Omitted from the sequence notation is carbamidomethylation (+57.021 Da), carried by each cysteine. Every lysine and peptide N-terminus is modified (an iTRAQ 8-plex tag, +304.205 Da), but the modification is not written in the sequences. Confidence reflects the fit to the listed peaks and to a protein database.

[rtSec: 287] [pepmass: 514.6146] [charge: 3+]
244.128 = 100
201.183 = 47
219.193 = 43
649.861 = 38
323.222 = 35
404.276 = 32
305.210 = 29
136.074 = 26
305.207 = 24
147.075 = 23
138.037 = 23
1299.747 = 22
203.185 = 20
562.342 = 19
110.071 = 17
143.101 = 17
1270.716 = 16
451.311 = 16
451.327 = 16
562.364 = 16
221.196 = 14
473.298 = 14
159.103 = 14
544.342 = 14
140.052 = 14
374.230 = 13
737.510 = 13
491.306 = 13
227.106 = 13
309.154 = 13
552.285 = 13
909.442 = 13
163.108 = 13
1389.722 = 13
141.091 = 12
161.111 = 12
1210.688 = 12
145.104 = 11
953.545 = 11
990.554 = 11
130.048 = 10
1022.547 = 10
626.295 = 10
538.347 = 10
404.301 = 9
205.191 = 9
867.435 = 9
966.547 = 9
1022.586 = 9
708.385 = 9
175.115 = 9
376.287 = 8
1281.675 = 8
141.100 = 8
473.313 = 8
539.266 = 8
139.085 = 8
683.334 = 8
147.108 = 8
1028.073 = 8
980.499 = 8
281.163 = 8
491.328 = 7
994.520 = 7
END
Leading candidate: VSAANSRPPNPQ (confidence 99%)
Mods: only the fixed ones | Chemical formula: C58[13C]7H108N21[15N]O21 | Theoretical neutral mass: 1540.8265 Da | Precursor error: -2.9 ppm | Cleavages seen: 8 of 11 | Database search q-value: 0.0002 | Taxon: Arachis hypogaea | Order not shown by the fragments: N5-S6, P8-N10
Fragment annotation:
130.048: y1-NH3
147.075: y1
227.106: y2-NH3
244.128: y2
305.210: tag ion
309.154: int(PPN)
376.287: a1
404.276: b1
473.298: b2-H2O
491.306: b2
544.342: b3-H2O
552.285: y5
562.342: b3
649.861: b10++
708.385: y6
909.442: y8
980.499: y9
990.554: b7
1281.675: b10-NH3

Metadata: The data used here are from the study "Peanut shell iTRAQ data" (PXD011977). Sample source (organism): Arachis hypogaea. Digest: trypsin. Instrument | TripleTOF 5600.